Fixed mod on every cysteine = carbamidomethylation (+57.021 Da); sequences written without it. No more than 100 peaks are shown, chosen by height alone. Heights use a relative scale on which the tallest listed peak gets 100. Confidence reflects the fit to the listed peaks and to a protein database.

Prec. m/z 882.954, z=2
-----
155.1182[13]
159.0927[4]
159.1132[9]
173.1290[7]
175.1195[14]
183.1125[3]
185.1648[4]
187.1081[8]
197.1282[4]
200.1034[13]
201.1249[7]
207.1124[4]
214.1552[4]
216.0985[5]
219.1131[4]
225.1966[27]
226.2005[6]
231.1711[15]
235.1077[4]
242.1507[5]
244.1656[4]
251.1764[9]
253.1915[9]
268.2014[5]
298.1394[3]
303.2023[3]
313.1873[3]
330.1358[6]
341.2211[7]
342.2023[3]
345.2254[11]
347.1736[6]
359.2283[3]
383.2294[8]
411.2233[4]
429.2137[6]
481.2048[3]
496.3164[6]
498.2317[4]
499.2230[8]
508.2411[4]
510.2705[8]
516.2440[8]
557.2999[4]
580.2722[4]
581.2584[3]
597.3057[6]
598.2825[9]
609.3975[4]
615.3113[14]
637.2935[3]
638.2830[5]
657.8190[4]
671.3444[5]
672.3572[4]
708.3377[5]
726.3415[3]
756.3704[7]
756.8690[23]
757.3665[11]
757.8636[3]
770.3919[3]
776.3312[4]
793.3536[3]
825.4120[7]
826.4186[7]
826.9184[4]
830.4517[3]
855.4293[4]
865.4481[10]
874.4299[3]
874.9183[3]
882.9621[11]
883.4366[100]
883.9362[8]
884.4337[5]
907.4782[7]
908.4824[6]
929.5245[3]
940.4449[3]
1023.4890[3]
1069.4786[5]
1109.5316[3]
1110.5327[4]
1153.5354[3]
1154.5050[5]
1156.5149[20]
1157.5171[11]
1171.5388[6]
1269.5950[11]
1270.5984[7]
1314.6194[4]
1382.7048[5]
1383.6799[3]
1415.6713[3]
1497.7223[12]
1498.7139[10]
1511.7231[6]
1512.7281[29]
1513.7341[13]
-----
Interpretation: [Delta:H(2)C(2)]-IKDLLSEDSLDSFTR
Match probability: 75%
Also possible: another sequence or form 25%
Measured neutral mass: 1763.893 Da
Fragment matches: y10 (1156.51); y1 (175.12); y13 (1497.72); prec++ (882.96); y10 isotope (1157.52); y11 (1269.60); y13 isotope (1498.71); b2-NH3 (251.18); b3 (383.23); y4 (510.27); y7 (825.41); y11 isotope (1270.60); b4 (496.32); y9 (1069.48); b2 (268.20); y12 (1382.70); b5 (609.40); y8 (940.44); prec-NH3++ (874.43)

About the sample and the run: Organism: Bombyx mori. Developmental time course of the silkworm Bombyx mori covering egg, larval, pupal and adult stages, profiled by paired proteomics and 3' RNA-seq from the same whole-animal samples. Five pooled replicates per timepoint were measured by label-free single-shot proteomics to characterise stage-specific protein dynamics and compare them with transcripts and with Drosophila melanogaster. Protease for the digest: trypsin. Instrument used: Orbitrap Exploris 480. Fragmentation used: HCD.